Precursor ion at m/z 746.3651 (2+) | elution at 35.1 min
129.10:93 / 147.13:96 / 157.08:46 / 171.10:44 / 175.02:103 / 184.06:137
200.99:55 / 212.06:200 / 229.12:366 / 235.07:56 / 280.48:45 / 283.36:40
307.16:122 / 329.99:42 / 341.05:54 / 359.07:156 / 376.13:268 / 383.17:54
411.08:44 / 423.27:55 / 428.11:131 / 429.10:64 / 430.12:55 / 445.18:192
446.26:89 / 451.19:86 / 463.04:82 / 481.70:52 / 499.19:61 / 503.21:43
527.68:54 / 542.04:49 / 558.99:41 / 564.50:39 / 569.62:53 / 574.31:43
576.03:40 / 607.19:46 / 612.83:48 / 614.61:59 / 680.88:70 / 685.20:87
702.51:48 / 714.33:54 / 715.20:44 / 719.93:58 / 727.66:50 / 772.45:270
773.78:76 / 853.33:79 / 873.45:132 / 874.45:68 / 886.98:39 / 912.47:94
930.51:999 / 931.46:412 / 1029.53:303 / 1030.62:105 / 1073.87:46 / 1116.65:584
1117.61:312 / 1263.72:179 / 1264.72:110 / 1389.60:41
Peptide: NNFSVGTGTYYIR
Confidence in the match: 99%
Lower-ranked matches: none in contention
Monoisotopic mass: 1490.7154 Da
Precursor error: +0.2 ppm
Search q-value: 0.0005
Protein match: Peptidase domain protein (Ccel_2583, B8I6R9)
Peak assignments: y1 (175.02) | y3 (451.19) | y6 (772.45) | y7 (873.45) | y8 (930.51) | y9 (1029.53) | y10 (1116.65) | y10++ (558.99) | y11 (1263.72) | b2 (229.12) | b3 (376.13) | b4 (463.04) | y1-H2O (157.08) | y8-H2O (912.47) | b2-NH3 (212.06) | b3-NH3 (359.07) | b4-H2O (445.18) | a2 (200.99) | y7 iso1 (874.45) | y8 iso1 (931.46) | y9 iso1 (1030.62) | y10 iso1 (1117.61) | y11 iso1 (1264.72)

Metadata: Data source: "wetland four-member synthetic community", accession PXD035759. Recorded for this sample: organism: Ruminiclostridium cellulolyticum + Desulfovibrio vulgaris + Methanospirillum hungatei + Methanosaeta concilii; strain: H10 + Hildenborough + JF-1 + GP6; material: cells (quad-culture cell pellet); medium: modified VM medium with 10 g/L cellulose. Peptides were generated by digestion with trypsin. Fragmentation was carried out by HCD, with LTQ Orbitrap Elite as the instrument. Fragment m/z values are accurate only to about 0.5.